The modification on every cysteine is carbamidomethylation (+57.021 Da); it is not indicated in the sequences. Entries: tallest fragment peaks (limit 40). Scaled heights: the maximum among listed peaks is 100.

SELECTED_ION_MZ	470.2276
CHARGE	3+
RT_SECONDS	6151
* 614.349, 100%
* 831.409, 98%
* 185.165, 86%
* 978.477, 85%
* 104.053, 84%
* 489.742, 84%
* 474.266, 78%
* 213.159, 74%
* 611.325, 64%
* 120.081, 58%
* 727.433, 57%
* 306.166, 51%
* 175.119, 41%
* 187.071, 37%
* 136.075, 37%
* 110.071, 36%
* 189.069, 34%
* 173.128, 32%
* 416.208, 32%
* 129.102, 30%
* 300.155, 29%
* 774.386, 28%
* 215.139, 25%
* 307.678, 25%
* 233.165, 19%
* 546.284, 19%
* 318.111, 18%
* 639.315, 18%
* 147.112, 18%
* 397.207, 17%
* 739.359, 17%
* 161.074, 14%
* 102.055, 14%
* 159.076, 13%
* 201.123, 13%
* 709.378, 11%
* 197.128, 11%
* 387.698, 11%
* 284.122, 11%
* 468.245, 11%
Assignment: MGELFGYHGLER, probability 99%
Theoretical neutral mass: 1407.6605 Da | Precursor error: +0.3 ppm | Share of listed intensity explained: 64% | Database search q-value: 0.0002 | Precursor neutral mass: 1407.661 Da
Identified fragments:
175.119	y1
474.266	y4
611.325	y5
306.166	y5++
774.386	y6
387.698	y6++
831.409	y7
416.208	y7++
978.477	y8
489.742	y8++
546.284	y9++
639.315	y11++
189.069	b2
318.111	b3
161.074	a2
159.076	internal-GE-CO
187.071	internal-GE
300.155	internal-GEL
102.055	immonium E
104.053	immonium M
110.071	immonium H
120.081	immonium F
136.075	immonium Y

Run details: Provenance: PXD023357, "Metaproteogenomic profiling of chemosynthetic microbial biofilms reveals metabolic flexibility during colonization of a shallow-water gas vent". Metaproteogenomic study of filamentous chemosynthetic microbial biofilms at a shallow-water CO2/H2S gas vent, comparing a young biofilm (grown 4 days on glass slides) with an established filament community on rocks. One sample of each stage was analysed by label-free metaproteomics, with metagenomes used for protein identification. Digestion of the proteins employed trypsin.